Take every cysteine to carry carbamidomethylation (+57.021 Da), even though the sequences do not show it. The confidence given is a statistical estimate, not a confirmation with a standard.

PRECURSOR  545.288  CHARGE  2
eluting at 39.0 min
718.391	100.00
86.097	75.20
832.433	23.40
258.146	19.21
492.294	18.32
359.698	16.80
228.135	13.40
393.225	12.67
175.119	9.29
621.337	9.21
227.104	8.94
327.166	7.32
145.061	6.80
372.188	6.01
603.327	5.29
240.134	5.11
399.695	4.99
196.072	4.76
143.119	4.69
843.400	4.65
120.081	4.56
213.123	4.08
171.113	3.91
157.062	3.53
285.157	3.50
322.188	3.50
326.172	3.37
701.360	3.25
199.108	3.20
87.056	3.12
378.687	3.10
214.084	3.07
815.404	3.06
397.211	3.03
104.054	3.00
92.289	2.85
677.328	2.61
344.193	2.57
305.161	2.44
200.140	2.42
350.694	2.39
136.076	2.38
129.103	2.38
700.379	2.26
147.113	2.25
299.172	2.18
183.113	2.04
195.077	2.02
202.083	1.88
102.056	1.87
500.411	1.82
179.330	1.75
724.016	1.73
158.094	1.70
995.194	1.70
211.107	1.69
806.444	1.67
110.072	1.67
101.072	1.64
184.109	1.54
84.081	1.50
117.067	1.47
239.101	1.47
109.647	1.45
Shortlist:
1. SGLNPEVAFR (high)
Modified residues: none
Elemental formula: C48H76N14O15
Theoretical neutral mass: 1088.5615 Da
Intensity explained: 83%
Backbone bonds with an ion: 8 of 9
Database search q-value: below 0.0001
Species: Gibberella zeae
Residues whose order the peaks leave open: S1-G2
Assignments:
y6: 718.39
immonium L/I: 86.10
y7: 832.43
b3: 258.15
y4: 492.29
y6++: 359.70
LN internal: 228.14
y3: 393.23
y1: 175.12
y5: 621.34
PE internal: 227.10
b2: 145.06
b4: 372.19
y5-H2O: 603.33
b3-H2O: 240.13
GL-CO internal: 143.12
immonium F: 120.08
GL internal: 171.11
GLN internal: 285.16
y2: 322.19
PEV internal: 326.17
y6-NH3: 701.36
PE-CO internal: 199.11
immonium N: 87.06
y7-NH3: 815.40
PEVA internal: 397.21
a4: 344.19
y2-NH3: 305.16
LN-CO internal: 200.14
y6-H2O++: 350.69
y6-H2O: 700.38
immonium E: 102.06
y1-NH3: 158.09
a2: 117.07

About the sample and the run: Species sampled: Fusarium graminearum. The proteins were cleaved with trypsin. For these measurements the instrument was Q Exactive.